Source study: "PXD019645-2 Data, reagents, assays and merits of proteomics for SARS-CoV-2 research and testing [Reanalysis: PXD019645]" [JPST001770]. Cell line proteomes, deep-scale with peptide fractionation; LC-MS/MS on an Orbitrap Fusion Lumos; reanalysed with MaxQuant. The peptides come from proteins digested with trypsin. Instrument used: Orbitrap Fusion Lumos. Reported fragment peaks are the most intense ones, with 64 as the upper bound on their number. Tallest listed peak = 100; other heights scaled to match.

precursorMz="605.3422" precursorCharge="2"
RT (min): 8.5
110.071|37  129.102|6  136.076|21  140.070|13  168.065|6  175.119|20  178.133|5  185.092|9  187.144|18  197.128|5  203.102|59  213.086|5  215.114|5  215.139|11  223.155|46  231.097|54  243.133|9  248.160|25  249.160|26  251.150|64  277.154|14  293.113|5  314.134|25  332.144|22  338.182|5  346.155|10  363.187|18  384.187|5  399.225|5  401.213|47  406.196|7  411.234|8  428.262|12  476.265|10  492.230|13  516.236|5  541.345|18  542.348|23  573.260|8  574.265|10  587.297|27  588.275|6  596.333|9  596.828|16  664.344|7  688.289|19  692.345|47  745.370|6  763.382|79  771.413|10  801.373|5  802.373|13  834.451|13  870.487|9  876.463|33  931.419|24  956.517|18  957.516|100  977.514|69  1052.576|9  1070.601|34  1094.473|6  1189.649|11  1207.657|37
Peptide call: RPELPPTLMR - 55%
Peak assignments:
  175.119 y1
  956.517 y8
  596.333 parent-H2O²⁺
  596.828 parent-NH3²⁺
Probably mixed in: TETLASLEDTK (2+), giving b2 231.097, y2 248.160, b3 332.144, y3 363.187, y4 492.230, y6 692.345, y7 763.382, y8 876.463, y9 977.514